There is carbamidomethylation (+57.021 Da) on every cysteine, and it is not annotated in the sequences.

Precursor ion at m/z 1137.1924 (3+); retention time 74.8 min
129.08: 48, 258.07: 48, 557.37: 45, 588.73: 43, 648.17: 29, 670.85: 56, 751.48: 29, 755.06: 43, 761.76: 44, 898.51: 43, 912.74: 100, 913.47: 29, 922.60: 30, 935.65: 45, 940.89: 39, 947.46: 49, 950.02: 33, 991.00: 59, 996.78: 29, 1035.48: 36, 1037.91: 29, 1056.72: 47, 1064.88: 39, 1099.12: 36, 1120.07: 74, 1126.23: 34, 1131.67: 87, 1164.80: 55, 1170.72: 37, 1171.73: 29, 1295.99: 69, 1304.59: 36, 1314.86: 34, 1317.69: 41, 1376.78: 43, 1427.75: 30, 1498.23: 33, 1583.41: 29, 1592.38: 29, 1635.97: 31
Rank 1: VKTLDTYDFSDTDICLMSAGGETSKEWSPR, high
Modified residues: only the fixed ones | Elemental formula: C146H225N37O53S2 | Mass error: +1.9 ppm | Matched intensity: 20% | Bond coverage: 6 of 29 | Precursor neutral mass: 3408.555 Da | Order taken from the database: V1-D5, Y7-S10, D11-D13, L16-R30
Assigned peaks: 557.37 [b5+] | 751.48 [b13++] | 898.51 [y16++] | 935.65 [b16-H2O++] | 1170.72 [b10+] | 1171.73 [b10+ isotope] | 1304.59 [y12+ or b24++] | 1376.78 [y24++] | 1635.97 [y15+]

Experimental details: The biological material was derived from Methylorubrum extorquens PA1. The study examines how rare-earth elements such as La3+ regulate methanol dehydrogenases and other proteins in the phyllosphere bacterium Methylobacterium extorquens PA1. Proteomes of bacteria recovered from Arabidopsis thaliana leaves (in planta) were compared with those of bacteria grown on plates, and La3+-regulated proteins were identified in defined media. Sample conditions: strain: PA1; material: bacterial cells. For digestion, trypsin was used. The fragmentation method was HCD, and the measurements were made on Orbitrap Fusion. MS2 resolution: low (0.5 m/z tolerance).